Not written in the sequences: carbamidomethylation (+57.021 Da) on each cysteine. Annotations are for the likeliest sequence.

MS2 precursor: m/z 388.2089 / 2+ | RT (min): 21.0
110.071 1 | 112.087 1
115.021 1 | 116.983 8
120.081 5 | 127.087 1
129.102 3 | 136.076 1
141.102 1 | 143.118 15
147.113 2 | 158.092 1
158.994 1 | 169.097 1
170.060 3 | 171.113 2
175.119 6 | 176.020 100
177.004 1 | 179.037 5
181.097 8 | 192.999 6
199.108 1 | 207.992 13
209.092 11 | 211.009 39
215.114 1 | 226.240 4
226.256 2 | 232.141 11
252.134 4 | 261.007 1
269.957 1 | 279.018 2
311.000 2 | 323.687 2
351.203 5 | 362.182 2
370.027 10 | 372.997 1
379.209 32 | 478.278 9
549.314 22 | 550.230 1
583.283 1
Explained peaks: 175.119 (y1) | 232.141 (y2) | 379.209 (y3) | 478.278 (y4) | 549.314 (y5) | 323.687 (y6²⁺) | 158.092 (y1-NH3) | 215.114 (y2-NH3) | 362.182 (y3-NH3) | 209.092 (b2-H2O) | 583.283 (b6-H2O) | 199.108 (a2) | 112.087 (R-NH3 immonium) | 120.081 (F immonium)
Possible sequences: {"EPAVFGR": 0.99}
Formula: C35H54N10O10; Calculated monoisotopic mass: 774.4024 Da; Error: +1.0 ppm; Cleavages seen: 6 of 6; Source protein: Kelch repeat and BTB domain-containing protein 11 (KBTBD11, O94819); Neutral mass: 774.403 Da; Residues the ladder does not order: none

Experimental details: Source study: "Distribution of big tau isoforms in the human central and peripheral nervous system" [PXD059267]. Derived from Homo sapiens. The study maps the distribution of big tau, a longer tau isoform containing exon 4a-long of MAPT, across human central and peripheral nervous tissues by mass spectrometry. These runs analyse tryptic digests of human spinal cord, sciatic nerve and brain tissue to confirm the big tau sequence. Sample conditions: material: spinal cord. The protease here was trypsin. Acquisition: HCD on Orbitrap Exploris 480.